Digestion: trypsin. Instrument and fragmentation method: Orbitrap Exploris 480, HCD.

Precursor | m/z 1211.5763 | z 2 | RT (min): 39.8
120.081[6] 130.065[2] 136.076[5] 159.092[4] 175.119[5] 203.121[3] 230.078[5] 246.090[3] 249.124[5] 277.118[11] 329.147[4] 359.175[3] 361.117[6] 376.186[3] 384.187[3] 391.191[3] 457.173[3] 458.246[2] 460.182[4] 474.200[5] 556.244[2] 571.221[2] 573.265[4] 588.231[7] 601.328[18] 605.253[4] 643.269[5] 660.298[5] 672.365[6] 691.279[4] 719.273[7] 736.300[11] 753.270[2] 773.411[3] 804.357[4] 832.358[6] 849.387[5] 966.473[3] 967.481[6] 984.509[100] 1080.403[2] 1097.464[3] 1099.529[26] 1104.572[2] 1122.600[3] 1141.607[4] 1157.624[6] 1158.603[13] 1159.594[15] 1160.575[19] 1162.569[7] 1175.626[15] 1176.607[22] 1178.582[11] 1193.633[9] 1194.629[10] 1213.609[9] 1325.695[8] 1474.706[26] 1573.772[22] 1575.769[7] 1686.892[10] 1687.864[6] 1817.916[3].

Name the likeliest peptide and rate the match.
* FEVDNMIVC(+45.99)LIDPNTAPLSER [confident]

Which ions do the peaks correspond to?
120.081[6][immonium F] 130.065[2][unknown] 136.076[5][unknown] 159.092[4][unknown] 175.119[5][y1] 203.121[3][unknown] 230.078[5][int DN] 246.090[3][int NM] 249.124[5][a2] 277.118[11][b2] 329.147[4][int VDN] 359.175[3][int NMI] 361.117[6][int DNM] 376.186[3][b3] 384.187[3][int PNTA] 391.191[3][y3] 457.173[3][unknown] 458.246[2][int NMIV] 460.182[4][int VDNM] 474.200[5][int DNMI] 556.244[2][unknown] 571.221[2][unknown] 573.265[4][unknown] 588.231[7][b5-NH3] 601.328[18][y5] 605.253[4][b5] 643.269[5][unknown] 660.298[5][unknown] 672.365[6][y6] 691.279[4][unknown] 719.273[7][b6-NH3] 736.300[11][b6] 753.270[2][unknown] 773.411[3][y7] 804.357[4][unknown] 832.358[6][b7-NH3] 849.387[5][b7] 966.473[3][y17++] 967.481[6][y9-NH3] 984.509[100][y9] 1080.403[2][b9-NH3] 1097.464[3][b9] 1099.529[26][y10] 1104.572[2][unknown] 1122.600[3][unknown] 1141.607[4][unknown] 1157.624[6][unknown] 1158.603[13][unknown] 1159.594[15][unknown] 1160.575[19][unknown] 1162.569[7][unknown] 1175.626[15][unknown] 1176.607[22][unknown] 1178.582[11][unknown] 1193.633[9][unknown] 1194.629[10][y11-H2O] 1213.609[9][unknown] 1325.695[8][y12] 1474.706[26][y13] 1573.772[22][y14] 1575.769[7][unknown] 1686.892[10][unknown] 1687.864[6][unknown] 1817.916[3][y16].

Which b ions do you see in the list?
b2, b3, b5, b6, b7 and b9.

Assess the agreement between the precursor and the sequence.
The calculated m/z comes out at 1211.5762, for an error of +0.1 ppm.

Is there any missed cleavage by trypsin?
There are none.

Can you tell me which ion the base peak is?
The ion y9 accounts for m/z 984.509: the last 9 residues (PNTAPLSER), charge 1+.